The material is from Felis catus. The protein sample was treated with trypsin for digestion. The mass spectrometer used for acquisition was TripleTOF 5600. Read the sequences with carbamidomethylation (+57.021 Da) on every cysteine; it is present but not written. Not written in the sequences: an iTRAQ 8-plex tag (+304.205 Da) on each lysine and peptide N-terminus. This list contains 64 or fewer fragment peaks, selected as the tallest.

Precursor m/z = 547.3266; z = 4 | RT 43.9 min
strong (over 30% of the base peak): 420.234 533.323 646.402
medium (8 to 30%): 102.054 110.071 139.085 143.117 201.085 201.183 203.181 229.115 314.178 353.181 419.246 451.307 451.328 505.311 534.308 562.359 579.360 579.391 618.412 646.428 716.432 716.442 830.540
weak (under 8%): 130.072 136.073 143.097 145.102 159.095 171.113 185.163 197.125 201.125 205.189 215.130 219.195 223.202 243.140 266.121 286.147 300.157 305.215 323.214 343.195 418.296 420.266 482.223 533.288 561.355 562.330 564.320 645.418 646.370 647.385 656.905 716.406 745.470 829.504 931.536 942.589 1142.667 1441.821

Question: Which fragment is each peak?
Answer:
451.31	y1 +K
716.43	y3 +HQ
829.50	y4 +L
942.59	y5 +I
1142.67	y7 +AE
656.91	y9²⁺ +GL
1441.82	y10 +E
420.23	b1 +D
533.32	b2 +L
646.40	b3 +L
745.47	b4 +V
931.54	b6 +EG
562.36	y2-NH3
618.41	a3
143.12	internal-GL-CO
171.11	internal-GL
201.09	internal-AE
229.12	internal-VE
266.12	internal-HQ
102.05	E immonium
110.07	H immonium

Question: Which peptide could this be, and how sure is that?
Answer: DLLVEGLAEILHQK
Conf.: 99%